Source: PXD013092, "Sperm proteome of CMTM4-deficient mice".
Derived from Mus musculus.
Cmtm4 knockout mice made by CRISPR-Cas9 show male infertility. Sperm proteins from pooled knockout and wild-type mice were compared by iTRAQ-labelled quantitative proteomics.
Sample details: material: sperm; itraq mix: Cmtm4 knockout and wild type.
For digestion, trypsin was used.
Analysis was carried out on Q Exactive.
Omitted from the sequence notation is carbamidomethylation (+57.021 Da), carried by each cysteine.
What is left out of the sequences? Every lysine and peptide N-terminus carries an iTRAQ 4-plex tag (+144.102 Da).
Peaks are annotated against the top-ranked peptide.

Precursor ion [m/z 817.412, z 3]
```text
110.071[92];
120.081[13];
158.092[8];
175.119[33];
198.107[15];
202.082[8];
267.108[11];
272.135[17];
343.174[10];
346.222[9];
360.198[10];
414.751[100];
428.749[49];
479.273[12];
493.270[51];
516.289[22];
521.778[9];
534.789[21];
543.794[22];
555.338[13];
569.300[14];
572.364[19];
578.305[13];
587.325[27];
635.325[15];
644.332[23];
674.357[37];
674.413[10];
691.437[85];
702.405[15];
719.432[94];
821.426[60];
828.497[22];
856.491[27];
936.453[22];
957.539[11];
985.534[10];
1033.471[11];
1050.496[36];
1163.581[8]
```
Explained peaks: 110.071 H immonium, 120.081 F immonium, 158.092 y1-17, 175.119 y1, 202.082 internal-SN, 267.108 internal-HE, 272.135 y2-17, 343.174 y3-17, 360.198 y3, 428.749 b6^2, 493.270 b7^2, 516.289 y5, 534.789 b8-18^2, 543.794 b8^2, 555.338 b4-17, 572.364 b4, 578.305 b9-18^2, 587.325 y6, 635.325 b10-18^2, 644.332 b10^2, 674.357 y7, 691.437 a5, 702.405 b5-17, 719.432 b5, 821.426 y8, 828.497 a6, 856.491 b6, 936.453 y9, 957.539 a7, 985.534 b7, 1033.471 y10-17, 1050.496 y10, 1163.581 y11
Peptide: RLTGFHETSNINDFSAGVANR (99%)
Bonds covered: 14 of 20
Species: Mus musculus
Stretches of unproven order: R1-G4, S9-N10, G17-V18, A19-N20